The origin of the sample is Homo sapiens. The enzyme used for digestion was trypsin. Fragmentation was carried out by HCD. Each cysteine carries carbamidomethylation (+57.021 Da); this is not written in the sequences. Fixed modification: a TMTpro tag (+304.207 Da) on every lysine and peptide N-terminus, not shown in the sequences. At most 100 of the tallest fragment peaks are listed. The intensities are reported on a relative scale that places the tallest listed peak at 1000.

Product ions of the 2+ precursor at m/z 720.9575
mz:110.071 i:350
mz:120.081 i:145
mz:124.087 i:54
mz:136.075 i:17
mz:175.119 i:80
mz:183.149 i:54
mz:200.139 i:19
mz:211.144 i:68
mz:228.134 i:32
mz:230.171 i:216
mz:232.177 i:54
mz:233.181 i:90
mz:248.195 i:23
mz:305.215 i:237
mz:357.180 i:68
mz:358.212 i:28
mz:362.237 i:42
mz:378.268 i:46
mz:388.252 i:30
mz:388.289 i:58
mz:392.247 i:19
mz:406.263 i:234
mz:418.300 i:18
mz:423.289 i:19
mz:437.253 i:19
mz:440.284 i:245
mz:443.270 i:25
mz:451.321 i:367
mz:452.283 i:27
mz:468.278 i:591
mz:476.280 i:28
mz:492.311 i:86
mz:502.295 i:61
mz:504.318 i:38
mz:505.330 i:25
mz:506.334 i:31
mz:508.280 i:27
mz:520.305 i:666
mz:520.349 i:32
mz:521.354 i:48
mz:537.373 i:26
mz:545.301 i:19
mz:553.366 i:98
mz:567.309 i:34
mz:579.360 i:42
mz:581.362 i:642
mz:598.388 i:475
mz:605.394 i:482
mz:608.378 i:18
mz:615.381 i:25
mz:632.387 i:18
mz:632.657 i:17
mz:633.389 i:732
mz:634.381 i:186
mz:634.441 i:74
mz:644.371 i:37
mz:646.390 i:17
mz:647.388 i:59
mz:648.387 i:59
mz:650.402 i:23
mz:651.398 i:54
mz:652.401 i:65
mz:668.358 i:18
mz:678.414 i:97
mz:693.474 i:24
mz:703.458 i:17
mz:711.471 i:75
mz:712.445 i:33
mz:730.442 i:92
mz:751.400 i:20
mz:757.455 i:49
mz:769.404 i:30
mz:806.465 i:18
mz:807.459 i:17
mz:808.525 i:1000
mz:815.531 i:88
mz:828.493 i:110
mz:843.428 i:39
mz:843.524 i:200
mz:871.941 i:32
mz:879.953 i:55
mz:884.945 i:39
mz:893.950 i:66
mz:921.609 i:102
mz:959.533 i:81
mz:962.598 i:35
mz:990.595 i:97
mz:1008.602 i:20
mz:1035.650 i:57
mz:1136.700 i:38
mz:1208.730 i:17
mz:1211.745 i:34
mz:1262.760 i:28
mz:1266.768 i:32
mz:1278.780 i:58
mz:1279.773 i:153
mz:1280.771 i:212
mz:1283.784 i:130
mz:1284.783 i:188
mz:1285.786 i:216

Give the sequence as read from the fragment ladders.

A neutral mass of 1439.900 Da follows from the precursor at m/z 720.9575 with charge 2+.

y ladder, read from the C-terminal end, beginning with water plus a proton (19.018):
y1 451.321: +432.303 = K(+304.21)
y2 598.388: +147.067 = F
y3 711.471: +113.083 = L/I
y4 808.525: +97.054 = P
y5 921.609: +113.084 = L/I
y6 1035.650: +114.041 = N
Beyond the last y ion, up to the whole peptide (MH+): 405.26 = T with the terminal +304.21

Stepping through the b ions from the N-terminus, beginning from a proton (1.007):
b1 406.263: +405.256 = T with the terminal +304.21
b2 520.305: +114.042 = N
b3 633.389: +113.084 = L/I
b4 730.442: +97.053 = P
b5 843.524: +113.082 = L/I
b6 990.595: +147.071 = F
Delta mass, final b ion to full peptide (MH+ minus water): 432.30 = K(+304.21)

The matching sequence is TNLPIFK, which has a calculated mass of 1439.900 Da. These steps cannot tell L from I.

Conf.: very strong
Marked peaks: 451.321 y1, 598.388 y2, 711.471 y3, 808.525 y4, 921.609 y5, 1035.650 y6, 406.263 b1, 520.305 b2, 633.389 b3, 730.442 b4, 843.524 b5, 990.595 b6, 581.362 y2-NH3, 502.295 b2-H2O, 615.381 b3-H2O, 378.268 a1, 492.311 a2, 605.394 a3, 815.531 a5, 962.598 a6, 712.445 precursor-NH3²⁺, 183.149 LP-CO internal, 200.139 NL-CO internal, 211.144 LP internal, 228.134 NL internal, 358.212 PIF internal, 120.081 imm. F, 305.215 tag ion